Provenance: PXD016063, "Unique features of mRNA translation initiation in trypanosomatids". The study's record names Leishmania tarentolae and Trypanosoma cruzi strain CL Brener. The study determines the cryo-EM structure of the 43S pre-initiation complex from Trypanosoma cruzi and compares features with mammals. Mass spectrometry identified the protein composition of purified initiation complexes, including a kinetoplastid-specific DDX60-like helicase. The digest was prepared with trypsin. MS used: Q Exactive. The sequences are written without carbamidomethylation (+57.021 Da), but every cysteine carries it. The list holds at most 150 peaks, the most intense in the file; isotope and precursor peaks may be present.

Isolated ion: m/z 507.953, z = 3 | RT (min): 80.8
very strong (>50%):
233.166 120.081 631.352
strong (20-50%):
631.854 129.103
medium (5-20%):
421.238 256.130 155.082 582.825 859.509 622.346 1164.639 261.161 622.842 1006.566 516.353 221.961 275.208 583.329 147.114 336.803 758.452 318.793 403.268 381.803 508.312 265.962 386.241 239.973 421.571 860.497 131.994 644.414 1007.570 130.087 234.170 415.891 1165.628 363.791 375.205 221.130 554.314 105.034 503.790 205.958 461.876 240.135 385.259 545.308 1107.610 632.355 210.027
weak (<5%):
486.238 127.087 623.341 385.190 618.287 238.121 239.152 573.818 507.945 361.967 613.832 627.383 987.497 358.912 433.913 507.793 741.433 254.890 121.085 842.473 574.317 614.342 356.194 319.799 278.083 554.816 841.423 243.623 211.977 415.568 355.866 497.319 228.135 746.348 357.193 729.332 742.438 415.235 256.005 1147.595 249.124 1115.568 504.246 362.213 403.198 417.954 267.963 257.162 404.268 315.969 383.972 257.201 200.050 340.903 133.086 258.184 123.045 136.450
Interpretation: FIPGTFTNQIQKK
Confidence: 99%
Bonds covered: 11 of 12
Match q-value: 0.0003
Precursor neutral mass: 1520.837 Da
Residues the ladder does not order: F1-I2
Interpreted peaks: 120.08 is F immonium, 121.09 is F immonium isotope, 127.09 is int. PG-CO, 129.10 is y1-H2O, 130.09 is y1-NH3, 147.11 is y1, 155.08 is int. PG, 221.13 is int. TF-CO, 233.17 is a2, 234.17 is a2 isotope, 238.12 is int. PGT-H2O, 249.12 is int. TF, 256.13 is int. PGT, 257.16 is int. QK, 257.20 is y2-H2O, 258.18 is y2-NH3, 261.16 is b2, 275.21 is y2, 356.19 is int. NQI, 385.26 is y3-H2O, 386.24 is y3-NH3, 403.20 is int. PGTF, 403.27 is y3, 404.27 is y3 isotope, 415.24 is b4, 421.24 is y11^3, 421.57 is y11^3 isotope, 503.79 is y8^2, 504.25 is int. PGTFT, 516.35 is y4, 545.31 is y9-H2O^2, 554.31 is y9^2, 554.82 is y9^2 isotope, 573.82 is y10-H2O^2, 574.32 is y10-H2O^2 isotope, 582.83 is y10^2, 583.33 is y10^2 isotope, 618.29 is int. PGTFTN, 622.35 is y11-H2O^2, 622.84 is y11-H2O^2 isotope, 623.34 is y11-H2O^2 2nd isotope, 627.38 is y5-NH3, 631.35 is y11^2, 631.85 is y11^2 isotope, 632.36 is y11^2 2nd isotope, 644.41 is y5, 741.43 is y6-NH3, 742.44 is y6-NH3 isotope, 758.45 is y6, 842.47 is y7-NH3, 859.51 is y7, 1006.57 is y8, 1007.57 is y8 isotope, 1107.61 is y9, 1164.64 is y10